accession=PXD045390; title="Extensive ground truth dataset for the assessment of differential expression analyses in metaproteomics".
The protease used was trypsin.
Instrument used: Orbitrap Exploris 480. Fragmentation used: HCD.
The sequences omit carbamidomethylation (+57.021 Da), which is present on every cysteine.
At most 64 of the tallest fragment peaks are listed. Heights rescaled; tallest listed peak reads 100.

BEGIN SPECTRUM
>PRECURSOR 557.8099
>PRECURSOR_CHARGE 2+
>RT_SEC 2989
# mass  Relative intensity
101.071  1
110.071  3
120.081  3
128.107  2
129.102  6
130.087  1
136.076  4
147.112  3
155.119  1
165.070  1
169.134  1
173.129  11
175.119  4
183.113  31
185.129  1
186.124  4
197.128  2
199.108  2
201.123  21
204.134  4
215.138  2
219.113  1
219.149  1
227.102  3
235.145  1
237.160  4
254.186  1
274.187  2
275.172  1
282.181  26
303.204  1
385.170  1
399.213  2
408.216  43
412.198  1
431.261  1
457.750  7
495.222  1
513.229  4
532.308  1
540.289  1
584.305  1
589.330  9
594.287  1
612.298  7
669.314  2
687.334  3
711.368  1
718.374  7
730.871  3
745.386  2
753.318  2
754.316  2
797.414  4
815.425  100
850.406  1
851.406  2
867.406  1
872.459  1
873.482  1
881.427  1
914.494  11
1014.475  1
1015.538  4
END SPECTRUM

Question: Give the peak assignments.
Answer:
ion	m/z
Q immonium	101.071
y1-H2O+	129.102
y1-NH3+	130.087
y1+	147.112
internal VP-CO	169.134
a2+	173.129
b2-H2O+	183.113
y2-H2O+	186.124
internal VP	197.128
internal PE-CO	199.108
b2+	201.123
y2+	204.134
internal PE	227.102
b3-H2O+	282.181
y3+	303.204
internal PEGT	385.170
y8-H2O++	399.213
y8++	408.216
y4+	431.261
y9++	457.750
internal PEGTQ	513.229
y5+	532.308
y6+	589.330
internal PEGTQV	612.298
y7+	718.374
y8-H2O+	797.414
y8+	815.425
y9+	914.494
y10+	1015.538

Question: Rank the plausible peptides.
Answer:
1. VTVPEGTQVGK: high, 99%

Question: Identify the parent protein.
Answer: Chaperone protein DnaJ (dnaJ, Q1MN12, Rhizobium johnstonii), residues 297 to 307; it is shared, with other genes numbering 1.

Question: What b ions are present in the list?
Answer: b2.

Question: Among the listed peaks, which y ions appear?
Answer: y1, y2, y3, y4, y5, y6, y7, y8, y9 and y10.